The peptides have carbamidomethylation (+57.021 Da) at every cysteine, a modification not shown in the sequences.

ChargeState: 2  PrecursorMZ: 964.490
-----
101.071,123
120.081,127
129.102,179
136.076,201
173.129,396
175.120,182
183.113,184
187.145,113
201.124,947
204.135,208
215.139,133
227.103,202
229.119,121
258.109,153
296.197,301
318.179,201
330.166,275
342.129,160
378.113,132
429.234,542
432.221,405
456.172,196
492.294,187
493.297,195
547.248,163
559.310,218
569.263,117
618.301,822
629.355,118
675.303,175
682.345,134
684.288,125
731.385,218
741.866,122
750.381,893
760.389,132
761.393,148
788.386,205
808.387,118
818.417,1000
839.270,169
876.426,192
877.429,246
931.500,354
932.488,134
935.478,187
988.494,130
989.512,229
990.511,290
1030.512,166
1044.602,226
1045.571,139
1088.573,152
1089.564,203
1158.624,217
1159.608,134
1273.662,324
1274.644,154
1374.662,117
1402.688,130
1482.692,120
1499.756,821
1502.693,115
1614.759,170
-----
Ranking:
* VTIDPEN[Deamidated]NLISIWNNGK | weak
* VTIDPENN[Deamidated]LISIWNNGK | weak
Positional isomers that this scan does not fully resolve.
Protein's organism: Homo sapiens | Precursor neutral mass: 1926.965 Da
Peak assignments (top candidate): y(7) 818.42; b(2) 201.12; y(13) 2+ 750.38; y(5) 618.30; y(13) 1499.76; b(4) 429.23; y(4) 432.22; a(2) 173.13; y(8) 931.50; y(11) 1273.66; b(3)-H2O 296.20; int. TID 330.17; y(6) 731.39; y(10) 1158.62; y(2) 204.14; int. PE 227.10; y(3) 318.18; int. PEN[Deamidated]N 456.17; b(2)-H2O 183.11; y(1)-H2O 129.10; y(14) 1614.76; int. DPE 342.13; int. PEN[Deamidated]NLI 682.35; int. TI 215.14; y(12) 1402.69; y(13)-NH3 2+ 741.87; int. ID 229.12; int. TI-CO 187.15

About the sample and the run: Species of origin: Homo sapiens. Protease: trypsin. Fragmentation mode: HCD.